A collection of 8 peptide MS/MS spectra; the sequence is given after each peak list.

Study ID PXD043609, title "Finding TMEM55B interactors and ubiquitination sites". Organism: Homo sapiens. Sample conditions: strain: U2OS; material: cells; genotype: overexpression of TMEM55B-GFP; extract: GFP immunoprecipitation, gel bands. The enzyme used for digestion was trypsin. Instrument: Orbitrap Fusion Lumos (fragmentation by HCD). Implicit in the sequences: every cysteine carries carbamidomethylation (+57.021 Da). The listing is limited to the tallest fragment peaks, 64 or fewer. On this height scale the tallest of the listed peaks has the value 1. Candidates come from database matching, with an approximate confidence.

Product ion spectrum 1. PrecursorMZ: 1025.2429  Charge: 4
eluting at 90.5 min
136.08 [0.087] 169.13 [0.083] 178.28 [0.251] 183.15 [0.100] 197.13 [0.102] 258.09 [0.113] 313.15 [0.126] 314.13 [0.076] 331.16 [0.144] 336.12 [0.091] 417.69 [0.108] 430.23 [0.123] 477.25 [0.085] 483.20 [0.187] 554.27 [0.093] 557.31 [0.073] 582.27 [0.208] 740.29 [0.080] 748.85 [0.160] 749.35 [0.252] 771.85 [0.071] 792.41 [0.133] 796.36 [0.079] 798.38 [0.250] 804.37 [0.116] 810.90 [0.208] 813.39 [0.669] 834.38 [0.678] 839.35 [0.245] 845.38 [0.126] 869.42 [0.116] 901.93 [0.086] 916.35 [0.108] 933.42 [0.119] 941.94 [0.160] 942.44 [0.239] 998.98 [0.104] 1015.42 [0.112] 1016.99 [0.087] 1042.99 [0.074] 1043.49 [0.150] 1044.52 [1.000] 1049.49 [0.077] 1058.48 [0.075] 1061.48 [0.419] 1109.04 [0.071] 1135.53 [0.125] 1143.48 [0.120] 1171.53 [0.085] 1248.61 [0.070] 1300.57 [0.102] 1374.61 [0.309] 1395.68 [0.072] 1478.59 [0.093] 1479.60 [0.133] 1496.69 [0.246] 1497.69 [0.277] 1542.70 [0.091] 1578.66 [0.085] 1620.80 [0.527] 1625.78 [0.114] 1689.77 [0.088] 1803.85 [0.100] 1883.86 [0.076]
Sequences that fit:
* HQPTGPWEQPSEPAFIQTALPCPPCQVPIPMECLGK (prob. 90%)
Formula: C182H277N47O53S4
Mass error: +2.9 ppm
Fragment annotation:
y9: 1044.52
y7: 834.38
y14 2+: 813.39
b9: 1061.48
b12: 1374.61
y16 2+ isotope: 942.44
internal-PPCQV: 582.27
internal-PPCQ: 483.20
y16 2+: 941.94
b19-NH3 2+: 1043.49
internal-QPS: 313.15
b15 2+: 845.38
b8: 933.42
b7: 804.37
y14: 1625.78
internal-PC: 258.09
y7 2+: 417.69
internal-VP: 197.13
b14: 1542.70
b15: 1689.77
b16 2+: 901.93
y4: 477.25
internal-VP-CO: 169.13
internal-PCPPCQ: 740.29
internal-PSE: 314.13
b19-H2O 2+: 1042.99
internal-PAFIQ: 557.31
b14 2+: 771.85

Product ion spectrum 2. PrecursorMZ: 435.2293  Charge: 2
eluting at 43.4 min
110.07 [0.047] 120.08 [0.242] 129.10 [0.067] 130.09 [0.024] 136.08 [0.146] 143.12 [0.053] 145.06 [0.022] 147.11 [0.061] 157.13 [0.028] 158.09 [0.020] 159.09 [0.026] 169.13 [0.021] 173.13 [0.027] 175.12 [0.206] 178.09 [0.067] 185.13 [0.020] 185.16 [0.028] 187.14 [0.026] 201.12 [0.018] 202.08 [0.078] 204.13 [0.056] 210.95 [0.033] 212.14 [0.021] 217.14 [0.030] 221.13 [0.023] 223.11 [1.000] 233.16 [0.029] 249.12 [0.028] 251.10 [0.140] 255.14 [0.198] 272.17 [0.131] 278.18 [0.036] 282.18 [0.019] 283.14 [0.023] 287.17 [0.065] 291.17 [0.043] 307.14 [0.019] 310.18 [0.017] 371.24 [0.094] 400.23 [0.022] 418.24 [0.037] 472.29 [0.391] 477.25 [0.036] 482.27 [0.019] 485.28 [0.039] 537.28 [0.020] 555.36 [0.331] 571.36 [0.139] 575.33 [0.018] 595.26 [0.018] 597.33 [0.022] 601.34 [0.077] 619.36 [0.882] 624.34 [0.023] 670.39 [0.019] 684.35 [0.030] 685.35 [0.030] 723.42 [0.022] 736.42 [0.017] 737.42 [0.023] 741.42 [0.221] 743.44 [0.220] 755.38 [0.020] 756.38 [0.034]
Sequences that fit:
* SYFTVPR (prob. 99%)
Formula: C41H60N10O11
Mass error: -0.3 ppm
Fragment annotation:
a2: 223.11
y5: 619.36
y4: 472.29
immonium F: 120.08
y1: 175.12
y2-NH3: 255.14
immonium Y: 136.08
b2: 251.10
y2: 272.17
y3: 371.24
y5-H2O: 601.34
internal-FT: 249.12
internal-TV-CO: 173.13
internal-FT-CO: 221.13
y1-NH3: 158.09
internal-TV: 201.12
y5 2+: 310.18

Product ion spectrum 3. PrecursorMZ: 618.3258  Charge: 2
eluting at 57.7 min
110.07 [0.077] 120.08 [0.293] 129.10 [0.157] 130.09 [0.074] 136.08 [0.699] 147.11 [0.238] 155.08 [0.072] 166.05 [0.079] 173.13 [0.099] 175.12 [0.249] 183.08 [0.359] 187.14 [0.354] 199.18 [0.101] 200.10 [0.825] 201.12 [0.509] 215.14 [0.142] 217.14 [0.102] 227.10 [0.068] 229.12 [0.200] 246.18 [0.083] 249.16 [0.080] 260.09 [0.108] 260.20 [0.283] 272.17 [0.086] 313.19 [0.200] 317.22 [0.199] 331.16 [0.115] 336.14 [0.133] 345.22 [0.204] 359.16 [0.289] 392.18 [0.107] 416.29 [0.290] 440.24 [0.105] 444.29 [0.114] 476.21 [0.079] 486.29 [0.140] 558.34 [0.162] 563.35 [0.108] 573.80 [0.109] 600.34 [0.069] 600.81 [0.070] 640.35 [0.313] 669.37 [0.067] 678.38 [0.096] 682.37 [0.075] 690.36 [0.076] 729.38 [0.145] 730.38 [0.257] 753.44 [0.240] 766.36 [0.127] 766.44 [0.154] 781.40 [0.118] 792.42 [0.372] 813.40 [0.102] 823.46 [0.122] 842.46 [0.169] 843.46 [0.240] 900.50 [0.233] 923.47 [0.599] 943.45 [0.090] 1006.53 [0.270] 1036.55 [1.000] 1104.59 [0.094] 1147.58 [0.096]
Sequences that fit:
* AQLMNDFVAVK (prob. 99%)
Formula: C55H90N14O16S
Mass error: -0.8 ppm
Fragment annotation:
y9: 1036.55
b2: 200.10
y8: 923.47
y7: 792.42
b2-NH3: 183.08
immonium F: 120.08
y4: 416.29
y1: 147.11
b3: 313.19
y3: 317.22
y1-H2O: 129.10
y10-H2O 2+: 573.80
y5: 563.35
y6: 678.38
y10-NH3: 1147.58
y2: 246.18
internal-NDFV: 476.21
y1-NH3: 130.09

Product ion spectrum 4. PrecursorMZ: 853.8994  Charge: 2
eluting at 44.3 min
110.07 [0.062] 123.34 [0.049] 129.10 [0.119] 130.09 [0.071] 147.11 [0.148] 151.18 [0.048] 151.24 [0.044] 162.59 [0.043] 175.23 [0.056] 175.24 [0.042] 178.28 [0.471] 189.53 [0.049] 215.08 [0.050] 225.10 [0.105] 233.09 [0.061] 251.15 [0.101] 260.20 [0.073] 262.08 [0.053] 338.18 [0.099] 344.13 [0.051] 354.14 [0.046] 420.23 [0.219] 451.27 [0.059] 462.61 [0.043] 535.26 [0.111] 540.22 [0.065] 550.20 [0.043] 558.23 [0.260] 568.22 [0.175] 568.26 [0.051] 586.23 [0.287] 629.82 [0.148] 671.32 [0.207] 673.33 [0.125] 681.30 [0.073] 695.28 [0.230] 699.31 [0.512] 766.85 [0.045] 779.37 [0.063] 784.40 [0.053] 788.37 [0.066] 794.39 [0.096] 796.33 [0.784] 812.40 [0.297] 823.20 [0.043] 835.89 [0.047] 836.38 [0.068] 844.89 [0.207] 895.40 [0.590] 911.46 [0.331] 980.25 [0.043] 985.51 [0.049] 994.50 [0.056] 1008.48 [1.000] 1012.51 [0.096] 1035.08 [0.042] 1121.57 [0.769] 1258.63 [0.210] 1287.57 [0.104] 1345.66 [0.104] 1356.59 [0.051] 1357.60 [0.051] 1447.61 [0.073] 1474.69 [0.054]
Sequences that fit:
* MTESHLLVTCDCLK (prob. 99%)
Formula: C70H119N19O24S3
Mass error: +0.3 ppm
Fragment annotation:
y8: 1008.48
y6: 796.33
y9: 1121.57
y7: 895.40
b6: 699.31
b8: 911.46
b7: 812.40
b5: 586.23
a5: 558.23
y5: 695.28
y3: 420.23
y10: 1258.63
prec-H2O 2+: 844.89
a6: 671.32
b5-H2O: 568.22
y10 2+: 629.82
y1: 147.11
y11 2+: 673.33
y1-H2O: 129.10
y4: 535.26
internal-SH: 225.10
b11: 1287.57
y11: 1345.66
internal-HL: 251.15
internal-SHL: 338.18
b9: 1012.51
b7-H2O: 794.39
y2: 260.20
b12: 1447.61
b6-H2O: 681.30
y1-NH3: 130.09
y13 2+: 788.37
y13-H2O 2+: 779.37
immonium H: 110.07
b2: 233.09
internal-SHLL: 451.27
b9-H2O: 994.50
y12: 1474.69
a7: 784.40
internal-TC: 262.08
b3-H2O: 344.13
b2-H2O: 215.08
internal-ESH: 354.14

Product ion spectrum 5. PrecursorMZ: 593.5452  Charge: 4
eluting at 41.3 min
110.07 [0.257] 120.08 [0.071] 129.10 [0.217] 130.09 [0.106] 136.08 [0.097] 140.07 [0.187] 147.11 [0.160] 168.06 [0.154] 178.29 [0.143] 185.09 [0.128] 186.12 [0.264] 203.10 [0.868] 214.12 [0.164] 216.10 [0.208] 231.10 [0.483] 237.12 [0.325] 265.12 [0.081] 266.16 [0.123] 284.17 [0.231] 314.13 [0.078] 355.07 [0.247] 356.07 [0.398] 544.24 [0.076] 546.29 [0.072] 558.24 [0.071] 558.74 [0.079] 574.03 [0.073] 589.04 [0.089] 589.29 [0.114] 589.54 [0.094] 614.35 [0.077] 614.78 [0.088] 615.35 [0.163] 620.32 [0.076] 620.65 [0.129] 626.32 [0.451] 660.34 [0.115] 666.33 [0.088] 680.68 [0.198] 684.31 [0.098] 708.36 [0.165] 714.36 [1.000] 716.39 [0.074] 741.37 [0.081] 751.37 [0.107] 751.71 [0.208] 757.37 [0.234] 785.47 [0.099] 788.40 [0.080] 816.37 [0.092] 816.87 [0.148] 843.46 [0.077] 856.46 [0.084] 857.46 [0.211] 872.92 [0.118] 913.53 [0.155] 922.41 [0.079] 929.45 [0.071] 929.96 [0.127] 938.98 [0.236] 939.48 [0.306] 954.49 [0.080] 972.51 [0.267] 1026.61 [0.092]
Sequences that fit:
* TETYPDRGQCHLQFQLIHK (prob. 99%)
Formula: C104H159N31O31S
Mass error: -0.9 ppm
Fragment annotation:
y17 3+: 714.36
a2: 203.10
b2: 231.10
y15 3+: 626.32
internal-TY-CO: 237.12
y15 2+ isotope: 939.48
immonium H: 110.07
y15 2+: 938.98
y18 3+: 757.37
y2: 284.17
y1-H2O: 129.10
y16 3+: 680.68
y1: 147.11
y7: 913.53
y2-H2O: 266.16
prec-NH3 4+: 589.29
y1-NH3: 130.09
y6: 785.47
immonium Y: 136.08
prec-NH3 4+ isotope: 589.54
y8: 1026.61
prec-H2O 4+: 589.04
internal-TY: 265.12
b15-H2O 2+: 922.41
b3-H2O: 314.13
immonium F: 120.08

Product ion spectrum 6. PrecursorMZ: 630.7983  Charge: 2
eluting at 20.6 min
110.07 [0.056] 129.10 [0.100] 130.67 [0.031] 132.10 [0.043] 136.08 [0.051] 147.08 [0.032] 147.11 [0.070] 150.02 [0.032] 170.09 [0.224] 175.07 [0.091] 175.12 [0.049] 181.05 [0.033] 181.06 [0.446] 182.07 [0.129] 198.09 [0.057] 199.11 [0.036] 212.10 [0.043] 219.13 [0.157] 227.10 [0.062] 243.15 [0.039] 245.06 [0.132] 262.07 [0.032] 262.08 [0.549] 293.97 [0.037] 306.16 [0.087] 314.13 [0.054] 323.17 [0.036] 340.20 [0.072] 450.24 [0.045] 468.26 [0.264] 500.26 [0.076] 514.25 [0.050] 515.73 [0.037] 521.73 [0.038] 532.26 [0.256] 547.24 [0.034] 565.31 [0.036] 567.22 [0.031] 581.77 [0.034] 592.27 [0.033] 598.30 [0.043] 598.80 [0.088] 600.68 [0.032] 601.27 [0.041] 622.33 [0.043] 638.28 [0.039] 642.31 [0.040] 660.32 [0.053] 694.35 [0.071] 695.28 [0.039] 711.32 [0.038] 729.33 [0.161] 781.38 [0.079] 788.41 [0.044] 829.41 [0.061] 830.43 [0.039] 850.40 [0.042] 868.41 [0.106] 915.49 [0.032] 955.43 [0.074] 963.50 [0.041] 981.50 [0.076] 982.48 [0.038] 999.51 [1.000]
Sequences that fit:
* NM[+15.9949]PNKQPESSL (prob. 99%)
Formula: C51H85N15O20S
Mass error: +0.4 ppm
Fragment annotation:
y9: 999.51
b2: 262.08
internal-PNKQ: 468.26
y5: 532.26
b6: 729.33
y2: 219.13
b2-NH3: 245.06
internal-SS: 175.07
prec-CH4SO 2+: 598.80
y3: 306.16
y9-H2O: 981.50
y9 2+: 500.26
b8: 955.43
internal-PNK: 340.20
internal-PNKQPE: 694.35
internal-PE: 227.10
b2-CH4SO: 198.09
internal-PES: 314.13
y6: 660.32
y5-H2O: 514.25
y7: 788.41
internal-PN: 212.10
y1: 132.10
b5: 601.27
y6-H2O: 642.31
internal-NK: 243.15
b9 2+: 521.73
y9-NH3: 982.48
b6-H2O: 711.32
internal-PE-CO: 199.11
internal-PNKQP: 565.31
internal-SS-CO: 147.08

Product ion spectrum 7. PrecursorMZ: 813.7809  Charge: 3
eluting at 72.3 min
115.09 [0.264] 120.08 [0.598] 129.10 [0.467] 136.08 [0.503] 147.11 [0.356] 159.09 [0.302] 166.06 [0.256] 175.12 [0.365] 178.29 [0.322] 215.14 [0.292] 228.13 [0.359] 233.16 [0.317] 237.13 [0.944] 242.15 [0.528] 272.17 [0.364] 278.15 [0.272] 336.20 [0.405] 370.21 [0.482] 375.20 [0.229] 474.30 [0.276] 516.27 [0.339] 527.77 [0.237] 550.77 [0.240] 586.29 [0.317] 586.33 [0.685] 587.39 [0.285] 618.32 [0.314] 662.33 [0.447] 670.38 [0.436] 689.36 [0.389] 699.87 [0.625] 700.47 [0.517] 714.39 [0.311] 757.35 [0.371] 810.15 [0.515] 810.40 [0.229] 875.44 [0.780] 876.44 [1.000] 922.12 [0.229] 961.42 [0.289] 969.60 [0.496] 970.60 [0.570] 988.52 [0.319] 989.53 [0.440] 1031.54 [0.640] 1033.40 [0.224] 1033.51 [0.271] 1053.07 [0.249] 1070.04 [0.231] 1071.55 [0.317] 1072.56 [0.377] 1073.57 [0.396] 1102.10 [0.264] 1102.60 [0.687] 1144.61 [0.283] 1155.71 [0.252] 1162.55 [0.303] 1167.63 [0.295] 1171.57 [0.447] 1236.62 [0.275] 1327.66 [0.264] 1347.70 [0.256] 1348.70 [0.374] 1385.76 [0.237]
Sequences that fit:
* VHVVDKYQGEENDIILLSLVR (prob. 90%)
Formula: C109H179N29O34
Mass error: +1.6 ppm
Fragment annotation:
b2: 237.13
y19 2+ isotope: 1102.60
y6: 700.47
immonium Y: 136.08
b3: 336.20
b13 2+: 757.35
y1: 175.12
y5: 587.39
y4: 474.30
y19 2+: 1102.10
y10: 1155.71

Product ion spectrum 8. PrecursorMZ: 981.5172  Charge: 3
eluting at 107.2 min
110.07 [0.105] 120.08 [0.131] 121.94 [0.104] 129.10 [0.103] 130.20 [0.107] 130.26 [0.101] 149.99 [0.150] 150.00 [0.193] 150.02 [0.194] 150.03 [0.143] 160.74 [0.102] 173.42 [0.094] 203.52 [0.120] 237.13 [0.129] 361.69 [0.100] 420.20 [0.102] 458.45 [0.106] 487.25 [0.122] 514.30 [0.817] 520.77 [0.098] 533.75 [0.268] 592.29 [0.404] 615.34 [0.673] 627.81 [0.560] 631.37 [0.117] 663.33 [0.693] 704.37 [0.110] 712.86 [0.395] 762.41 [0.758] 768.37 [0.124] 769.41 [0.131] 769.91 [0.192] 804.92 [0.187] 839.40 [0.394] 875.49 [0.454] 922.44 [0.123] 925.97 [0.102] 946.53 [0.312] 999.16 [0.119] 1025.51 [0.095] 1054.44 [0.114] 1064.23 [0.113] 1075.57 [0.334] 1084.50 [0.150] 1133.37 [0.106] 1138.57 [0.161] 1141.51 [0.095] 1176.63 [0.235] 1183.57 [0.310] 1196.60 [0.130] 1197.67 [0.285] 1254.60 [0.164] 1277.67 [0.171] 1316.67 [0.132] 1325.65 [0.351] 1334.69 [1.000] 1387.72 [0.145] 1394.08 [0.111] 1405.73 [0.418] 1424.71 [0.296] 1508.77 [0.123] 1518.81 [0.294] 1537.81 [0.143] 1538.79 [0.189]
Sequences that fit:
* HVSAPEFATSGVAAVLAGTTEAIFTPLER (prob. 99%)
Formula: C132H208N34O42
Mass error: +3.8 ppm
Fragment annotation:
y12: 1334.69
y4: 514.30
y6: 762.41
b14 2+: 663.33
y5: 615.34
b13 2+: 627.81
y7: 875.49
y13: 1405.73
b12 2+: 592.29
b15 2+: 712.86
b8: 839.40
b14: 1325.65
y9: 1075.57
y8: 946.53
b12: 1183.57
b15: 1424.71
y14: 1518.81
b11-H2O 2+: 533.75
y10: 1176.63
b16 2+ isotope: 769.91
b17 2+: 804.92
y11: 1277.67
b13: 1254.60
b11: 1084.50
y13-H2O: 1387.72
b16: 1537.81
immonium F: 120.08
b16 2+: 769.41
b2: 237.13
b7: 768.37
b9-H2O: 922.44
immonium H: 110.07
b8 2+: 420.20
b22-H2O 2+: 1025.51